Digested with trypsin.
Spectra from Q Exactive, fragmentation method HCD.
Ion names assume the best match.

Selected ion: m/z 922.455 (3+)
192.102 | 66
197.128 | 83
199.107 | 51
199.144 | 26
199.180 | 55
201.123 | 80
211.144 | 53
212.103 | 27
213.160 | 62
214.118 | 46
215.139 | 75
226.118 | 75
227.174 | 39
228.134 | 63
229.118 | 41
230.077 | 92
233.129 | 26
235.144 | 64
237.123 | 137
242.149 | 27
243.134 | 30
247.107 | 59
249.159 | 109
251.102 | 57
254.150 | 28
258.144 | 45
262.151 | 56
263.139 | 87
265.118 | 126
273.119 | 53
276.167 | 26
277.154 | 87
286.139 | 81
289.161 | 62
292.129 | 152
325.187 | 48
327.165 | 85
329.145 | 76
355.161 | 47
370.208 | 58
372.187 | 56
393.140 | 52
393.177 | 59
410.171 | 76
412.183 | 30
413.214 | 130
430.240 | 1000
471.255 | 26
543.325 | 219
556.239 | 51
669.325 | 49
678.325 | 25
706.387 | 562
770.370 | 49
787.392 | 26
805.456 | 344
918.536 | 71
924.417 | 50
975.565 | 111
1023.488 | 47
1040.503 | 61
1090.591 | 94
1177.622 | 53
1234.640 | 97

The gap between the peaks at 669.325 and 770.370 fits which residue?
The distance between the peaks is 101.045, which fits the residue mass of threonine (T), 101.048.

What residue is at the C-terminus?
R, that is, arginine.

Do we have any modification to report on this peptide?
Yes, the peptide is modified: deamidation on N16.

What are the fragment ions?
262.151 is y2 +SR, 430.240 is y4 +PA, 543.325 is y5 +I, 706.387 is y6 +Y, 805.456 is y7 +V, 918.536 is y8 +L, 975.565 is y9 +G, 1090.591 is y10 +N[Deamidated], 1177.622 is y11 +S, 1234.640 is y12 +G, 265.118 is b2 +YT, 556.239 is b4 +YQ, 669.325 is b5 +L, 770.370 is b6 +T, 1040.503 is b9 +GNV, 413.214 is y4-NH3, 247.107 is b2-H2O, 410.171 is b3-H2O, 924.417 is b8-NH3, 237.123 is a2, 197.128 is int LT-H2O, 199.144 is int VV, 211.144 is int IP, 213.160 is int LV, 214.118 is int NV, 215.139 is int LT, 230.077 is int ND, 235.144 is int VY-CO, 242.149 is int QL, 249.159 is int YI-CO, 263.139 is int VY, 273.119 is int TGN, 277.154 is int YI, 286.139 is int N[Deamidated]GL, 292.129 is int YQ, 329.145 is int VND, 370.208 is int GNVV, 372.187 is int TGNV, 393.140 is int NDY, 393.177 is int TYQ

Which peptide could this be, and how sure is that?
YTYQLTGNVVNDYGSN[Deamidated]GLVYIPASR, 99%